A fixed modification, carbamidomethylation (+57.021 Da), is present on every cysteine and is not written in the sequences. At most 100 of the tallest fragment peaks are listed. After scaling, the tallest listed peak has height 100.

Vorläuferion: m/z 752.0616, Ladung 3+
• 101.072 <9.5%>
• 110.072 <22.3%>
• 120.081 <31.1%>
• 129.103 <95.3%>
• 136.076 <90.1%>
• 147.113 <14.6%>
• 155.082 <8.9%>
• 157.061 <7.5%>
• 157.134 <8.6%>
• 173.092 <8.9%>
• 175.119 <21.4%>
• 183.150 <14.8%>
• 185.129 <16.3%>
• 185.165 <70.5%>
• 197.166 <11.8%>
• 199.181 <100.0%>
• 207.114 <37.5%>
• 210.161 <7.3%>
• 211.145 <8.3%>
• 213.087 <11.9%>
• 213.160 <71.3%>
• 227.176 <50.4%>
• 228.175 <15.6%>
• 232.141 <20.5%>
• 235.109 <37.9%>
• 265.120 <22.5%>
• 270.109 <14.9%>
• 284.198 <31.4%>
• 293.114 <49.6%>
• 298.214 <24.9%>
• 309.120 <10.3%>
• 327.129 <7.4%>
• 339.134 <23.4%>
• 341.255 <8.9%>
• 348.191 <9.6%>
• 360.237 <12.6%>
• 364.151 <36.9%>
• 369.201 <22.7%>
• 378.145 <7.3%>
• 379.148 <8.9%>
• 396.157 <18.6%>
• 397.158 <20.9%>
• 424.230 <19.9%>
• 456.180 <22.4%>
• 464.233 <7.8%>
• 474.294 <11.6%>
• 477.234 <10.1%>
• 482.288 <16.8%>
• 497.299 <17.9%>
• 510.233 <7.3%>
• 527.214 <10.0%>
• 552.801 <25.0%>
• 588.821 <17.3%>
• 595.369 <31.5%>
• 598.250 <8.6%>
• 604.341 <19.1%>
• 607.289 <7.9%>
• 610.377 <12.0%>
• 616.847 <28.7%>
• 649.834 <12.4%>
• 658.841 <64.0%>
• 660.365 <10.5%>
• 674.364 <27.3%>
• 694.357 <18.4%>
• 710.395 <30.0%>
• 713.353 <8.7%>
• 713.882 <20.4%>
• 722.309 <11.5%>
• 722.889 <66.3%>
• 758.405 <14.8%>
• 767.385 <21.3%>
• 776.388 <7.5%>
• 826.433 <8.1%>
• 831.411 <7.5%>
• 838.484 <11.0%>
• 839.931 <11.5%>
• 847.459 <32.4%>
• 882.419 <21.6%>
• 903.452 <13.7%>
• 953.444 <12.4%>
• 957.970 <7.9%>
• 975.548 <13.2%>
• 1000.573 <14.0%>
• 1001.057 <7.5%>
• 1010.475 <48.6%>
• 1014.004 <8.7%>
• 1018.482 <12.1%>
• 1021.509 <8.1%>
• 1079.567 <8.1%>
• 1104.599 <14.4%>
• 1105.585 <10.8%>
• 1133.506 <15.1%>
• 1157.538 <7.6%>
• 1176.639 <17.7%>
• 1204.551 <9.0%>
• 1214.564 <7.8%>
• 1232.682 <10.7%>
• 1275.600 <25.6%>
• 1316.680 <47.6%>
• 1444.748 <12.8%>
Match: VLAYEYAPN[+0.9840]GSLHDILHGRK
Match probability: 99%
Modifications: deamidation on N9; Formula: C102H156N28O30; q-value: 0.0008; From protein: Receptor-like cytoplasmic kinase 1 (CARK1, Q9LUT0); Location: 138-157; Organism: Arabidopsis thaliana; Observed mass: 2253.163 Da; Order not shown by the fragments: V1-L2, Y4-E5, G10-L12, D14-I15, G18-R19
What each peak is:
m/z 147.11: y1
m/z 360.24: y3
m/z 497.30: y4
m/z 610.38: y5
m/z 838.48: y7
m/z 975.55: y8
m/z 1232.68: y11
m/z 616.85: y11 2+
m/z 674.36: y12 2+
m/z 1444.75: y13
m/z 722.89: y13 2+
m/z 758.41: y14 2+
m/z 839.93: y15 2+
m/z 1021.51: y18 2+
m/z 213.16: b2
m/z 284.20: b3
m/z 129.10: y1-H2O
m/z 713.88: y13-H2O 2+
m/z 831.41: y15-NH3 2+
m/z 185.17: a2
m/z 270.11: internal-PN[+0.9840]G
m/z 348.19: internal-LAY
m/z 364.15: internal-AYE
m/z 456.18: internal-YEY
m/z 477.23: internal-LAYE
m/z 527.21: internal-AYEY
m/z 110.07: imm. H
m/z 136.08: imm. Y

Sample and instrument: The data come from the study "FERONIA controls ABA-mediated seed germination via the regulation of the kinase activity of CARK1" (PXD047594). Origin (species): Arabidopsis thaliana. Recorded for this sample: material: immunoprecipitated protein; extract: immunoprecipitation, tryptic digest. Protein digestion was performed with trypsin. The instrument was Q Exactive HF, and the fragmentation method was HCD.